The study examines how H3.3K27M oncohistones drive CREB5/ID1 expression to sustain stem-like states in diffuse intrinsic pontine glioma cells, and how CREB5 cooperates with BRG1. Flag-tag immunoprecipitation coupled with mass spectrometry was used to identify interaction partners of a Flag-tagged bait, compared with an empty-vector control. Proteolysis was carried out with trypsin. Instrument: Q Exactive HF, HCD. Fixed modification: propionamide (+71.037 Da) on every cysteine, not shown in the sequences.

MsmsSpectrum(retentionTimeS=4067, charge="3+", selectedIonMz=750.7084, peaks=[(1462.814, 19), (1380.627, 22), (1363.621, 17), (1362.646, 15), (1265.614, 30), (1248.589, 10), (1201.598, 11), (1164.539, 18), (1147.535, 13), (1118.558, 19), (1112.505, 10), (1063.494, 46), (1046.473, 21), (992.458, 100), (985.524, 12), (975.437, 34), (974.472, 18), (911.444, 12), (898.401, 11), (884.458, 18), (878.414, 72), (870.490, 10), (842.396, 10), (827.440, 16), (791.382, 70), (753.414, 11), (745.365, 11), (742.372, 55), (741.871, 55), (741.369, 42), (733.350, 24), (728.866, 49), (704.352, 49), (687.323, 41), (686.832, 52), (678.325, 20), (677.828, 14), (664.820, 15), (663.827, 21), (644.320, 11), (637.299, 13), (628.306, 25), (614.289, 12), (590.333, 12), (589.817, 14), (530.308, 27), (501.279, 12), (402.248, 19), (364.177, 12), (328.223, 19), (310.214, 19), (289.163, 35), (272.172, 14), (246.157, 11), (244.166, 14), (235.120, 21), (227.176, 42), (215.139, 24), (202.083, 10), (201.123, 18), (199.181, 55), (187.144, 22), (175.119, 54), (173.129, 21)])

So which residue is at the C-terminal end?
That is arginine (R).

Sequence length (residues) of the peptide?
20 residues long.

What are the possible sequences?
ILTLESNVDTTANSSCQINR, firm

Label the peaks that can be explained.
175.119 [y1]; 187.144 [int LT-CO]; 199.181 [a2]; 202.083 [int SN]; 215.139 [int LT]; 227.176 [b2]; 289.163 [y2]; 310.214 [b3-H2O]; 328.223 [b3]; 402.248 [y3]; 530.308 [y4]; 687.323 [y5-NH3]; 704.352 [y5]; 753.414 [b7-H2O]; 791.382 [y6]; 870.490 [b8]; 878.414 [y7]; 975.437 [y8-NH3]; 985.524 [b9]; 992.458 [y8]; 1046.473 [y9-NH3]; 1063.494 [y9]; 1164.539 [y10]; 1380.627 [y12]

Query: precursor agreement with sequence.
m/z (calc) = 750.7059; error = +3.4 ppm.

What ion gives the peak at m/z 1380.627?
The peak at m/z 1380.627 is the ion y12, which here means the last 12 residues (DTTANSSCQINR), charge 1+.

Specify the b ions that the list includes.
b2, b3, b8 and b9.

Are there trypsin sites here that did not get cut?
Zero missed sites.